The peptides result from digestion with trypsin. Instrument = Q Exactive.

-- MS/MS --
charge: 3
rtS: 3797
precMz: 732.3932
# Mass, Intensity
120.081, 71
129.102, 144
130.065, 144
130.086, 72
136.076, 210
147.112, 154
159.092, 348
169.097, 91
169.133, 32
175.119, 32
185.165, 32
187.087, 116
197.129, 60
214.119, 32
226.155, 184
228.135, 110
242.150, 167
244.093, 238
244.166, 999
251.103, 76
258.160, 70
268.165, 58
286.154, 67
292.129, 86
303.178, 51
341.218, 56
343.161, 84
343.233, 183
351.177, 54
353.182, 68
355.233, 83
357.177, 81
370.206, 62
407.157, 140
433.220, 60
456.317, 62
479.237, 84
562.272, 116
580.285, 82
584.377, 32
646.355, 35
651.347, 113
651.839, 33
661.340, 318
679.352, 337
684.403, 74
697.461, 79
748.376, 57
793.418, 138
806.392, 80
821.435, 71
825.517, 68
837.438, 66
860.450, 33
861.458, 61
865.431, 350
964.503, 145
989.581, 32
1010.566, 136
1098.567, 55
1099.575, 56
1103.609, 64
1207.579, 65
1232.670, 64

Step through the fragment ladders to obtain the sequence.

The precursor m/z of 732.3932 at charge 3+ translates to a neutral mass of 2194.158 Da.

For the y series, read from the C-terminus and start from water plus a proton (19.018):
y1 147.112: +128.094 = K
y2 244.166: +97.054 = P
y3 343.233: +99.067 = V
y4 456.317: +113.084 = L/I
y5 584.377: +128.060 = Q
y6 697.461: +113.084 = L/I
y7 825.517: +128.056 = Q
y9 1103.609: +278.092 = a gap (could be D + Y, or F + M, or M + M(+15.99), in either order)
Going from the last y ion to the whole peptide (MH+): 1091.56 = residues left unassigned

With a proton (1.007) as the starting point, the b ladder from the N-terminus reads:
b? 214.119: +213.112 = a gap (could be G + R, or N + V, in either order)
b? 351.177: +137.058 = H
b? 479.237: +128.060 = a gap (could be Q, or A + G, in either order)
b? 580.285: +101.048 = T
b? 679.352: +99.067 = V
b? 865.431: +186.079 = W
b? 964.503: +99.072 = V
b? 1207.579: +243.076 = a gap (could be D + Q, or E + N, in either order)

The complement of y 1103.609 lies 128.06 from b 964.503: Q
The complement of y 1103.609 lies 115.02 from b 1207.579: D
The complement of y 825.517 lies 163.08 from b 1207.579: Y

That gives {213.112}H{128.060}TVWVQDYQLQLVPK; these steps do not settle the rest. Read L as L or I.

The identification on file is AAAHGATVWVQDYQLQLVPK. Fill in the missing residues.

The gap of 213.112 is AAA, calculated 213.111.
The gap of 128.060 is GA, calculated 128.059.
The peptide's calculated mass is 2194.153 Da.

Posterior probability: 99%
Assigned peaks: 147.112 (y1 +K), 244.166 (y2 +P), 343.233 (y3 +V), 456.317 (y4 +L), 584.377 (y5 +Q), 697.461 (y6 +L), 825.517 (y7 +Q), 1103.609 (y9 +DY), 214.119 (b3 +AAA), 351.177 (b4 +H), 479.237 (b6 +GA), 580.285 (b7 +T), 679.352 (b8 +V), 865.431 (b9 +W), 433.220 (b9^2), 964.503 (b10 +V), 1207.579 (b12 +QD), 806.392 (b15^2 +YQL), 129.102 (y1-18), 130.086 (y1-17), 226.155 (y2-18), 562.272 (b7-18), 661.340 (b8-18), 837.438 (a9), 169.133 (VP-28 internal), 197.129 (VP internal), 228.135 (VQ internal), 242.150 (QL internal), 244.093 (QD internal), 258.160 (VW-28 internal), 286.154 (VW internal), 292.129 (YQ internal), 341.218 (QLV internal), 343.161 (VQD internal), 355.233 (LQL internal), 370.206 (QLQ internal), 407.157 (QDY internal), 136.076 (imm(Y)), 159.092 (imm(W))